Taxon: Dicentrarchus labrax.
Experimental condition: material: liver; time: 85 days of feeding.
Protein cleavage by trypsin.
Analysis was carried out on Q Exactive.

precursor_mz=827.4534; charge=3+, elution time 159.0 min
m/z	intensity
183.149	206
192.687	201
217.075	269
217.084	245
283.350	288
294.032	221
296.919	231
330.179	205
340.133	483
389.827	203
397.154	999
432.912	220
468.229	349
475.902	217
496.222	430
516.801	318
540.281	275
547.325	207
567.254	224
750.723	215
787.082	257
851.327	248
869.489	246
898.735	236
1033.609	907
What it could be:
1) C(+39.99)PVGVAGLISPWNLPLYLLTWK - 0.40
Ions assigned: 340.133 (b3+) | 397.154 (b4+) | 468.229 (a5+) | 496.222 (b5+) | 547.325 (y4+) | 567.254 (b6+) | 1033.609 (y8+)